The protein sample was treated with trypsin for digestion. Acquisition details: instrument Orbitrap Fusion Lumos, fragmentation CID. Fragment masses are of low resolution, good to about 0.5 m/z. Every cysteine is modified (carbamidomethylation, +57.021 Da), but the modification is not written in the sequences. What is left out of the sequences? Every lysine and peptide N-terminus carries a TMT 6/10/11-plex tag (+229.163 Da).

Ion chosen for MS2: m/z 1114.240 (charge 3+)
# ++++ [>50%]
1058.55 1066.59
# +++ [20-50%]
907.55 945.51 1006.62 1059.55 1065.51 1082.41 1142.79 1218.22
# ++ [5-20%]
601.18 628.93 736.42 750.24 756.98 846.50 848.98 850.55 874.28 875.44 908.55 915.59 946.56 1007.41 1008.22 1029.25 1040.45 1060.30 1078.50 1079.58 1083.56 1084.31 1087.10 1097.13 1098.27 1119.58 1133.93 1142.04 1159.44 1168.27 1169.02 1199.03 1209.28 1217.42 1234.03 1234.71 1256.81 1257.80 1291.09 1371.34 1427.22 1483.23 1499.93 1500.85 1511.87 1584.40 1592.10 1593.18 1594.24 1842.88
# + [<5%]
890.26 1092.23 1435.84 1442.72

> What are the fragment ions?
- 1058.55: b7
- 907.55: y6
- 1006.62: y7
- 1059.55: b7 M+1
- 945.51: b6
- 1168.27: b18^2+
- 908.55: y6 M+1
- 1499.93: y11
- 915.59: y14^2+
- 1256.81: y9
- 1142.04: y18^2+
- 1257.80: y9 M+1
- 1199.03: y19^2+
- 850.55: y5
- 946.56: b6 M+1
- 1029.25: y16^2+
- 1511.87: b11
- 1500.85: y11 M+1
- 628.93: y9^2+
- 1483.23: b24^2+
- 1119.58: y8
- 736.42: y4
- 846.50: a5
- 1442.72: y10

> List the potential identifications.
- NQECIALPENICGIGWHLVGNSCLK [0.99]